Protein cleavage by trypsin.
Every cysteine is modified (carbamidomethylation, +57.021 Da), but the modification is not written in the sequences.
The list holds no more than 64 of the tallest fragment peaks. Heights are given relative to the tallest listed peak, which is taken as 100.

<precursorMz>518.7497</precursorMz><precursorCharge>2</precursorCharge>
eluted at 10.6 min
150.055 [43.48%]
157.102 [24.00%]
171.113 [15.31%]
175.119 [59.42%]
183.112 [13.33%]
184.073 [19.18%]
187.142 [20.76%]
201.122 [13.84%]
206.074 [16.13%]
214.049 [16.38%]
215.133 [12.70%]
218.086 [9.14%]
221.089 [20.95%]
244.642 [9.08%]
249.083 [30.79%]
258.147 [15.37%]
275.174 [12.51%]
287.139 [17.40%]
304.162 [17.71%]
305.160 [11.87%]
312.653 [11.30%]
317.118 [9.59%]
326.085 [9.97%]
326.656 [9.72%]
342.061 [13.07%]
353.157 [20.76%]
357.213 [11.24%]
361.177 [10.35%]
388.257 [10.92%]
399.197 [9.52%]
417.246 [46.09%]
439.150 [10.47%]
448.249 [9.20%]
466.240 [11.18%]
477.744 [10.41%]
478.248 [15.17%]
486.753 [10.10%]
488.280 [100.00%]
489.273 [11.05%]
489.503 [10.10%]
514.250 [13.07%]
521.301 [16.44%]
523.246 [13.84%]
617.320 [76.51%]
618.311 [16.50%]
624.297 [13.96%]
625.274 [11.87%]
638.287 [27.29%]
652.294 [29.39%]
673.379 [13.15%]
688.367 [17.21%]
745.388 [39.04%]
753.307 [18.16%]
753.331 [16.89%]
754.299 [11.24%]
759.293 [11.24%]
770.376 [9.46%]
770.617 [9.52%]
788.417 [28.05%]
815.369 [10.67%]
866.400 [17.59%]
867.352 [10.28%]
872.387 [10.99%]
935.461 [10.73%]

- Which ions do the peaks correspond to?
  175.119 y1 +R, 304.162 y2 +E, 361.177 y3 +G, 638.287 y5 +YN, 753.307 y6 +D, 866.400 y7 +I, 171.113 b2 +AV, 287.139 y2-NH3

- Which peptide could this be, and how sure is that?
  AVIDYNGER
Certainty: almost certain, 99%

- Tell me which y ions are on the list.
  y1, y2, y3, y5, y6 and y7.